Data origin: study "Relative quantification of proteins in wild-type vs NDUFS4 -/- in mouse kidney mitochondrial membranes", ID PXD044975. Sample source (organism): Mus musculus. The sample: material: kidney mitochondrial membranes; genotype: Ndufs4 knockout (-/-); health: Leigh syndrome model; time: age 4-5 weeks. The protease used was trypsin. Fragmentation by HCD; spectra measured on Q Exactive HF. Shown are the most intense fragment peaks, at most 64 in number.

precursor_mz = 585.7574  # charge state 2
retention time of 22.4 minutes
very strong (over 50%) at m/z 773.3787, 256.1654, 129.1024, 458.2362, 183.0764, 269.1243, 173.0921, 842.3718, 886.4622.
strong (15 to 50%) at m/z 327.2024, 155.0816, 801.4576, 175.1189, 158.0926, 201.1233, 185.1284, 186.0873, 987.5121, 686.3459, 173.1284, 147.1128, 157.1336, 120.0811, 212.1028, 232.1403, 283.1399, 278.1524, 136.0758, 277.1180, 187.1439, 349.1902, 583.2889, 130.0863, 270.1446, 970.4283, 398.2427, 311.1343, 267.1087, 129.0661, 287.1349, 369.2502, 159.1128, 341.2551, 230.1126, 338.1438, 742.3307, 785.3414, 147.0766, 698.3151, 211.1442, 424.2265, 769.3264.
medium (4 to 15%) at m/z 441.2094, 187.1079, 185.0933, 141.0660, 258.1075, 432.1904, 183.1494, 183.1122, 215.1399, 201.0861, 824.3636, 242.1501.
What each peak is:
y1: 147.11
y2: 278.15
y3: 349.19
y5: 583.29
y6: 698.32
y7: 785.34
y8: 842.37
y10: 970.43
b2: 201.09
b3: 258.11
y1-H2O: 129.10
y1-NH3: 130.09
y8-H2O: 824.36
b2-H2O: 183.08
b4-H2O: 311.13
a2: 173.09
a3: 230.11
internal GAG: 186.09
immonium F: 120.08
Candidate peptides: {"EAGAGSDSFAMK": "99%"}
Modified residues: none; Mass error: -1.7 ppm